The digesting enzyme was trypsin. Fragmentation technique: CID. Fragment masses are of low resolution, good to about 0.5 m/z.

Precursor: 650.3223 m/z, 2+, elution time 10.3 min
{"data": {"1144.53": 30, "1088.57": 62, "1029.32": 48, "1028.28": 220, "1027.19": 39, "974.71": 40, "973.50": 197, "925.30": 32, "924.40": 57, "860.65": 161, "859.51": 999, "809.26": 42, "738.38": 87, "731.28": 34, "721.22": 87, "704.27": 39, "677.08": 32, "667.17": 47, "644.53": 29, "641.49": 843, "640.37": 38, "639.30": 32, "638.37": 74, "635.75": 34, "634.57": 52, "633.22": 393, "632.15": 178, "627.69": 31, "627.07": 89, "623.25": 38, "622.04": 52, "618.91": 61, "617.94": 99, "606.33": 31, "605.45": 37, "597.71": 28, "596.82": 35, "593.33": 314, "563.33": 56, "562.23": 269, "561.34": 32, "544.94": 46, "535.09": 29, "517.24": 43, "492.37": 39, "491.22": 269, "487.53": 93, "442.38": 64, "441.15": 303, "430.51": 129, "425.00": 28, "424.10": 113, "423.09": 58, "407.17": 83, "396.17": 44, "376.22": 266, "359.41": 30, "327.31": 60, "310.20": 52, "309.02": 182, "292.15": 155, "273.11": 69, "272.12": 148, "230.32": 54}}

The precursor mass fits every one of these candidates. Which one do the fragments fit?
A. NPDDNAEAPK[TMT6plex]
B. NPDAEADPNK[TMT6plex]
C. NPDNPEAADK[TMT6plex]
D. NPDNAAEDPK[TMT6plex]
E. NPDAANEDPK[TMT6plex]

Answer: C
Matched b and y ions: 10 for A, 8 for B, 17 for C, 11 for D and 8 for E.

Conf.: confident
Fragment annotation: 376.22 -> y1, 491.22 -> y2, 562.23 -> y3, 633.22 -> y4, 859.51 -> y6, 430.51 -> y6(2+), 973.50 -> y7, 487.53 -> y7(2+), 1088.57 -> y8, 593.33 -> y9(2+), 441.15 -> b4, 667.17 -> b6, 738.38 -> b7, 809.26 -> b8, 924.40 -> b9, 309.02 -> b3-H2O, 423.09 -> b4-H2O, 424.10 -> b4-NH3, 721.22 -> b7-NH3, 641.49 -> precursor-H2O(2+), 425.00 -> b4-NH3 M+1, 492.37 -> y2 M+1, 563.33 -> y3 M+1, 860.65 -> y6 M+1, 925.30 -> b9 M+1